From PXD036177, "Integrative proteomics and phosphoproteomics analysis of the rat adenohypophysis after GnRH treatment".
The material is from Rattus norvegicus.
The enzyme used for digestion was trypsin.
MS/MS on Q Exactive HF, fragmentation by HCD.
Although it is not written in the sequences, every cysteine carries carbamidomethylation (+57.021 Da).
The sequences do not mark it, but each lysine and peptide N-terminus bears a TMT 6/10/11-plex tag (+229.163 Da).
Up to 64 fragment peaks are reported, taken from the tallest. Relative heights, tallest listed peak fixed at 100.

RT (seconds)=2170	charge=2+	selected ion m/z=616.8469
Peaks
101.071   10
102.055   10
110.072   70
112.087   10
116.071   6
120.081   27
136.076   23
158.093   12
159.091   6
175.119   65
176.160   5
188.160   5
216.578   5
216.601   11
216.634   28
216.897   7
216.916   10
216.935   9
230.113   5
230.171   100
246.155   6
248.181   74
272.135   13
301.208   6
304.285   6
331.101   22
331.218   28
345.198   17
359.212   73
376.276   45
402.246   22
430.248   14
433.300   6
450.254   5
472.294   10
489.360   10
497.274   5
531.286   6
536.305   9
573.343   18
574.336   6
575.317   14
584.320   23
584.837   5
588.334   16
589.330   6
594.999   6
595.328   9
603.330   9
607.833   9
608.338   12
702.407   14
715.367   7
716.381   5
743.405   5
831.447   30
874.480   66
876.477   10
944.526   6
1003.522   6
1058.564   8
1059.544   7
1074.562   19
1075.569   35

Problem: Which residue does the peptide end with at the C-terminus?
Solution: R, arginine.

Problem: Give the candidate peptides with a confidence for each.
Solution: EPFVELNR, probability 99%

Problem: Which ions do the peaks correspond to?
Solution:
m/z 175.119: y1
m/z 402.246: y3
m/z 531.286: y4
m/z 874.480: y7
m/z 359.212: b1
m/z 603.330: b3
m/z 702.407: b4
m/z 831.447: b5
m/z 944.526: b6
m/z 1058.564: b7
m/z 158.093: y1-NH3
m/z 272.135: y2-NH3
m/z 331.218: a1
m/z 607.833: parent-H2O++
m/z 608.338: parent-NH3++
m/z 102.055: imm. E
m/z 112.087: imm. R-NH3
m/z 120.081: imm. F
m/z 230.171: tag ion